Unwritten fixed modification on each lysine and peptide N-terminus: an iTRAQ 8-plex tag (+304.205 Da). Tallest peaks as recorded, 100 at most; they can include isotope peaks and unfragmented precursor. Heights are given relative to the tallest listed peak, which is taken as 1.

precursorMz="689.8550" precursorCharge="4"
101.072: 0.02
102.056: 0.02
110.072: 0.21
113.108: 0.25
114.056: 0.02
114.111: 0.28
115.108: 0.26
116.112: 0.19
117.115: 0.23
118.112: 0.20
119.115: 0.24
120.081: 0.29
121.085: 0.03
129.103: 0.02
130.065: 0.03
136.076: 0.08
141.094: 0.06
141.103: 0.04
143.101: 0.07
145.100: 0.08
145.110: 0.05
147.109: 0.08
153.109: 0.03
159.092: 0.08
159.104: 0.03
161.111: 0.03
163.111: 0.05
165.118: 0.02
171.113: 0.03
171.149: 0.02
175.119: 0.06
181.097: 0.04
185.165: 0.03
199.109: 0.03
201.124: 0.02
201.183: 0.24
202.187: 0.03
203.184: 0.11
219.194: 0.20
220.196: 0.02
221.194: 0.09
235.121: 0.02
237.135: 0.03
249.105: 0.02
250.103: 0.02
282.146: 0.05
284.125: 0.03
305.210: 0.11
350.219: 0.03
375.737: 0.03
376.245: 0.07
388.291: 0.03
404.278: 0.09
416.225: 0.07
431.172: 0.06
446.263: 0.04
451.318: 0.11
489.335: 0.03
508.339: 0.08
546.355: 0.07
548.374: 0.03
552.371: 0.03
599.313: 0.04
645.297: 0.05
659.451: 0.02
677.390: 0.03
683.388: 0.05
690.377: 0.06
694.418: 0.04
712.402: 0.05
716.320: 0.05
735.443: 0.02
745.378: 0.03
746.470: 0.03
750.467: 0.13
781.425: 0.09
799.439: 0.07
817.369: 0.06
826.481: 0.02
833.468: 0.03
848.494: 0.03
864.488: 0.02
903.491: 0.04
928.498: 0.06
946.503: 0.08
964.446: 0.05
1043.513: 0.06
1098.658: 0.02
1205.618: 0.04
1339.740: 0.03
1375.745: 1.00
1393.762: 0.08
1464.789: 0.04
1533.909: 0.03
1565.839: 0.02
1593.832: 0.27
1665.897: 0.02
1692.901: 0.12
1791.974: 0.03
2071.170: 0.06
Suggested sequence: ALGISPFHEHAEVVFTANDSGPR selected as M+1 99%
Theoretical neutral mass: 2754.4032 Da
Share of listed intensity explained: 51%
Bond coverage: 13 of 22
Source protein: Transthyretin (TTR, P02766)
Position in protein: 101-123
Protein's organism: Homo sapiens
Precursor neutral mass: 2755.391 Da (M+1 peak)
Stretches of unproven order: I4-S5, P6-H10, T16-A17, N18-D19, S20-P22
Peak annotations:
* 102.056 = E immonium
* 110.072 = H immonium
* 113.108 = reporter ion
* 114.111 = reporter ion
* 115.108 = reporter ion
* 116.112 = reporter ion
* 117.115 = reporter ion
* 118.112 = reporter ion
* 119.115 = reporter ion
* 175.119 = y1
* 305.210 = cleaved tag
* 376.245 = b1
* 416.225 = y4
* 489.335 = b2
* 546.355 = b3
* 645.297 = y6
* 746.470 = b5
* 817.369 = y8
* 964.446 = y9
* 1205.618 = b20-17(2+)
* 1375.745 = b10-18
* 1393.762 = b10
* 1464.789 = b11
* 1565.839 = a12
* 1593.832 = b12
* 1692.901 = b13
* 1791.974 = b14

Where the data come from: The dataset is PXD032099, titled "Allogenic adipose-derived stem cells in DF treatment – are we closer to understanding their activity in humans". Organism of origin: Homo sapiens. Conditions of this sample: material: wound scraping; clinical group: neuropathic diabetic foot ulcer. Cleavage enzyme: trypsin. Tandem mass spectra were obtained on Q Exactive. Fragment m/z values are singly charged equivalents where a charge could be assigned, and as recorded otherwise.